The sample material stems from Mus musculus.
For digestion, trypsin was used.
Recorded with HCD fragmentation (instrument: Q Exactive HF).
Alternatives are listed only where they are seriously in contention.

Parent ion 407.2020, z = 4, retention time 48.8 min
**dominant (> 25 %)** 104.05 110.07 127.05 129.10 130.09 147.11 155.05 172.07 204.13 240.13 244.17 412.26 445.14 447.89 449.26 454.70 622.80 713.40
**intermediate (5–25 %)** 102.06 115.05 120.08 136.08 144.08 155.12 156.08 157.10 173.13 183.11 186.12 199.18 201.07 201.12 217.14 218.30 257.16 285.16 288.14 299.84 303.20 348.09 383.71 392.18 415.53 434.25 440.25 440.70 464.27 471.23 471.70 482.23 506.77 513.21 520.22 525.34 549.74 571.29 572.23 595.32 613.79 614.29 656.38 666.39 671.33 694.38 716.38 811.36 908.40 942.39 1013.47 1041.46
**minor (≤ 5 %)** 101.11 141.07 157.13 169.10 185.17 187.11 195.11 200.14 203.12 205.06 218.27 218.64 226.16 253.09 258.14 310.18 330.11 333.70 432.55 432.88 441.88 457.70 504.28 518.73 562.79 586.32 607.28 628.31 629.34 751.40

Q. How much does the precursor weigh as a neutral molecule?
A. Applying (m/z − 1.00728) × 4 yields 1624.779 Da.

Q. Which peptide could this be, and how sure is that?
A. GNLPCEDLRGHMVGK - confident, 99%

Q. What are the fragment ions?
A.
b2: 172.07
y8 2+: 449.26
y2: 204.13
y11 2+: 622.80
y1-H2O: 129.10
y1: 147.11
imm(M): 104.05
b2-NH3: 155.05
y12 3+: 447.89
imm(H): 110.07
y1-NH3: 130.09
int. PCED: 445.14
y3: 303.20
y8 3+: 299.84
int. PC: 201.07
y2-H2O: 186.12
int. RGHM: 482.23
y9 2+: 506.77
int. VG: 157.10
y12 2+: 671.33
int. MVG: 288.14
int. LRGH: 464.27
y4: 434.25
y11-NH3 2+: 614.29
y11 3+: 415.53
a3: 257.16
y11-H2O 2+: 613.79
imm(E): 102.06
a2: 144.08
b3: 285.16
int. CED: 348.09
y2-NH3: 187.11
imm(K): 101.11
int. PCE: 330.11

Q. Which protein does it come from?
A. Connector enhancer of kinase suppressor of ras 2 (Cnksr2, Q80YA9), residues 368 to 382.

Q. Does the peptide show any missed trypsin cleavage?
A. 1: after R9.

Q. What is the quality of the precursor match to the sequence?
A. m/z calculated: 407.2026. Resulting error: -1.5 ppm.

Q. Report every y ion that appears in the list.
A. y1, y2, y3, y4, y8, y9, y11 and y12.